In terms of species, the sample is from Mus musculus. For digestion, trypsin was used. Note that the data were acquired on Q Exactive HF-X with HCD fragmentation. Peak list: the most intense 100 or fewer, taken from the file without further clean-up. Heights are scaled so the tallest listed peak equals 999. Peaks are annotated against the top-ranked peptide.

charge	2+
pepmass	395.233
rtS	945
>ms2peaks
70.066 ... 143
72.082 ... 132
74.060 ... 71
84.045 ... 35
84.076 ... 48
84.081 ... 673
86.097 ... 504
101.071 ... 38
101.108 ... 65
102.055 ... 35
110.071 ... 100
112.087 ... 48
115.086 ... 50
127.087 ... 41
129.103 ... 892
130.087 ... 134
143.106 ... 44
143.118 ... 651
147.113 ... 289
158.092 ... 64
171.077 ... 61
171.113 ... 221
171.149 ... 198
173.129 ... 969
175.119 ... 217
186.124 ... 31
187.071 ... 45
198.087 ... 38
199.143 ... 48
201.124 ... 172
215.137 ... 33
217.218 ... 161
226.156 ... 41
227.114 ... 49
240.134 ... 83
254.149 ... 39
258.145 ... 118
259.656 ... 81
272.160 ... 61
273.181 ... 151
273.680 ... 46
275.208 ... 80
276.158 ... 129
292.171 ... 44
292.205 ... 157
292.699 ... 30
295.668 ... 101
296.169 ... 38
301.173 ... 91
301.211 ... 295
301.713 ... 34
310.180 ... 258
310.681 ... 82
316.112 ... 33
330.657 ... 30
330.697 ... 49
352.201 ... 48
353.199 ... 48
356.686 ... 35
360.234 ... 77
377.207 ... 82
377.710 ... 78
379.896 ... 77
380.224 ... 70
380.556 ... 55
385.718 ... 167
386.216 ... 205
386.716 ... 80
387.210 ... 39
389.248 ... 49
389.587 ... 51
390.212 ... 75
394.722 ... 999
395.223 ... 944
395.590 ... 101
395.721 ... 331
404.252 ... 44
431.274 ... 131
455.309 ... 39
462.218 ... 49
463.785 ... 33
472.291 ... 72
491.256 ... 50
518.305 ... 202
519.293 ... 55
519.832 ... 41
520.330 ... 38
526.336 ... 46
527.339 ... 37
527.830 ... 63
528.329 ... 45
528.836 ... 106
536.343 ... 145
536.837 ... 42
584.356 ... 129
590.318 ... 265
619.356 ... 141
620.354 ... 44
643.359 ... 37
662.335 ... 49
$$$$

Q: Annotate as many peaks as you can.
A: 147.113 y1 +K | 360.234 y3 +GR | 431.274 y4 +A | 518.305 y5 +S | 259.656 y5(2+) | 619.356 y6 +T | 310.180 y6(2+) | 171.113 b2 +GL | 272.160 b3 +T | 643.359 b7 | 129.103 y1-18 | 130.087 y1-17 | 301.173 y6-18(2+) | 254.149 b3-18 | 143.118 a2 | 74.060 immonium T | 84.081 immonium K-17 | 86.097 immonium L/I | 101.108 immonium K | 112.087 immonium R-17 | 310.681 y6(2+) isotope | 620.354 y6 isotope

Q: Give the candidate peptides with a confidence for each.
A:
1. GLTSAGRK, 95%

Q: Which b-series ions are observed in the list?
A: b2, b3 and b7.

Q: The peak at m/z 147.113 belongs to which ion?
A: Assignment for m/z 147.113: y1, i.e. the last residue (K), charge 1+.

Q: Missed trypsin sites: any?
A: Missed cleavages: 1; C-terminal to R7.